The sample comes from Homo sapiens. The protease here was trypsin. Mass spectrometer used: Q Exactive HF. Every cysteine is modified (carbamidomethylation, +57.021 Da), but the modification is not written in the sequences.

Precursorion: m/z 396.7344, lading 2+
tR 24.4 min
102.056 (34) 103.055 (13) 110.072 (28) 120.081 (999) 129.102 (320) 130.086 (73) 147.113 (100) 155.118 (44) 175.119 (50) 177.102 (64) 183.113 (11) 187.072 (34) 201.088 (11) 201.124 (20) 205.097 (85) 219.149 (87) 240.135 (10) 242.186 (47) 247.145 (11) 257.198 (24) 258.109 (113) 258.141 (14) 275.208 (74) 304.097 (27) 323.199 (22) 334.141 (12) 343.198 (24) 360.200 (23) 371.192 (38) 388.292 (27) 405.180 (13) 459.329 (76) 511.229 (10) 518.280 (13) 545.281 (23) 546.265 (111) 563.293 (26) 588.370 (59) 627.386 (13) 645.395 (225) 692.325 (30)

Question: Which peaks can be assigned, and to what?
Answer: 102.056 = imm(E); 120.081 = imm(F); 129.102 = y1-H2O; 130.086 = y1-NH3; 147.113 = y1; 177.102 = a2; 187.072 = internal-GE; 201.088 = internal-EA; 205.097 = b2; 242.186 = internal-LK; 257.198 = y2-H2O; 258.109 = internal-GEA; 275.208 = y2; 323.199 = y6++; 334.141 = b3; 371.192 = internal-GEAL; 388.292 = y3; 405.180 = b4; 459.329 = y4; 588.370 = y5; 627.386 = y6-H2O; 645.395 = y6

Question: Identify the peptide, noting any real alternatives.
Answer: FGEALKK - 0.99